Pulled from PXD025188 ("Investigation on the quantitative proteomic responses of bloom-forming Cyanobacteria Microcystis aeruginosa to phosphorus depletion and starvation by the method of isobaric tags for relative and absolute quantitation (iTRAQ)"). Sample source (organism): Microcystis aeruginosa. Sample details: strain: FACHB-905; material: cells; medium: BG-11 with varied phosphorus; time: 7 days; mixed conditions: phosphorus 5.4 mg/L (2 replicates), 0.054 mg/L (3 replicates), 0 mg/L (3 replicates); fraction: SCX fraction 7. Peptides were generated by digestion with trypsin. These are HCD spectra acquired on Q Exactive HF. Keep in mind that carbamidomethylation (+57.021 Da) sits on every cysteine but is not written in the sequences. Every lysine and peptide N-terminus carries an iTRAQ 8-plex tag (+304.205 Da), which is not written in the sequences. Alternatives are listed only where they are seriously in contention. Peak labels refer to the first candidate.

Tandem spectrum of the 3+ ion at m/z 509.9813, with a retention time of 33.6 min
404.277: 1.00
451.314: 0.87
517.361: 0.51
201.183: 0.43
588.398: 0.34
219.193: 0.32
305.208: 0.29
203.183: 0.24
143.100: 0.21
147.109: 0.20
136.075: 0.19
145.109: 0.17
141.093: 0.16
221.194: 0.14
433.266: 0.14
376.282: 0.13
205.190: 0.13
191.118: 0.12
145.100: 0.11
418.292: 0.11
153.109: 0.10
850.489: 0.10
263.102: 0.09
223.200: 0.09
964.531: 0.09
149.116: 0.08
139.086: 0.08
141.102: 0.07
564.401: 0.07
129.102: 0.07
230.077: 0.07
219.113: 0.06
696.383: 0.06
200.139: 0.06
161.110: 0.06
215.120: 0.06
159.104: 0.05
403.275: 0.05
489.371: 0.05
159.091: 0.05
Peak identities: {"b1": 404.277, "y1": 451.314, "b2": 517.361, "b3": 588.398, "intact tag": 305.208, "a1": 376.282, "internal-AF-CO": 191.118, "b5": 850.489, "internal-FD": 263.102, "b6": 964.531, "y2": 564.401, "internal-DN": 230.077, "internal-AF": 219.113, "a2": 489.371}
Candidates, best first: {"VIAFDNIK": "secure"}
Molecular formula: C57[13C]14H118N16[15N]2O18 | Calculated mass: 1526.9282 Da | Bonds covered: 6 of 7 | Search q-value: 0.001 | Protein's organism: Microcystis aeruginosa | Measured neutral mass: 1526.922 Da | Order taken from the database: F4-D5